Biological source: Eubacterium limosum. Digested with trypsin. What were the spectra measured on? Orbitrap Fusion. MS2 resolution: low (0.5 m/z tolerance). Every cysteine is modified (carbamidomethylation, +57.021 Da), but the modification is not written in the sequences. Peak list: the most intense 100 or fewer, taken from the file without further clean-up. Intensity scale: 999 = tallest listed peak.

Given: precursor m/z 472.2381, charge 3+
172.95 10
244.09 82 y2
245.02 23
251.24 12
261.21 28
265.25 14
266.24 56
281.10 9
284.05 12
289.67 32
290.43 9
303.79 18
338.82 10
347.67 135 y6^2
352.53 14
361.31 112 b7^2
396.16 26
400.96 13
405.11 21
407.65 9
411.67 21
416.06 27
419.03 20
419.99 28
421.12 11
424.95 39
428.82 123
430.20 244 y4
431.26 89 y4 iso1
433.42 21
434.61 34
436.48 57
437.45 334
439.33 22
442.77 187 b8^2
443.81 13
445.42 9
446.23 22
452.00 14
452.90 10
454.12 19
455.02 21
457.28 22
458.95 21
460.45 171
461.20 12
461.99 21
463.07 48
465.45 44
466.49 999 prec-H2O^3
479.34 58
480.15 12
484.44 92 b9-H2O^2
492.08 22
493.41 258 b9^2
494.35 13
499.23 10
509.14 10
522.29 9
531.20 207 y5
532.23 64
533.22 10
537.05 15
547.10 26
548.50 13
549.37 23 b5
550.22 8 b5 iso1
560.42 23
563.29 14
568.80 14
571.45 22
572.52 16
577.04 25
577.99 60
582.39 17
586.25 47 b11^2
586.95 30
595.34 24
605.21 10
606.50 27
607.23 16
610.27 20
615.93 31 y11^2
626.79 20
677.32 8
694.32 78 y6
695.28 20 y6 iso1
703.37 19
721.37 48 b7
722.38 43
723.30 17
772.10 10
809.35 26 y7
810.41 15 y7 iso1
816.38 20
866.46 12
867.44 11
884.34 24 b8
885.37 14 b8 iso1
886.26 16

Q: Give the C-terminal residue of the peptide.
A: It is lysine (K).

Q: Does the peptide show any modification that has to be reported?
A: Negative.

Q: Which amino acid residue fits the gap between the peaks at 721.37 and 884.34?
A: The spacing comes out at 162.97. That corresponds to tyrosine (Y), residue mass 163.06.

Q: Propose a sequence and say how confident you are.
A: ALHQVGDYTGEPK
Confidence in the match: near certain, 99%

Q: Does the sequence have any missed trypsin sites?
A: None were missed.

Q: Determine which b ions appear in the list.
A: b5, b7, b8, b9 and b11.

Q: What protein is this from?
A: Arylesterase (B2M23_19330, A0AAC9W4W8), residues 119 to 131 (other genes whose proteins hold it: 2).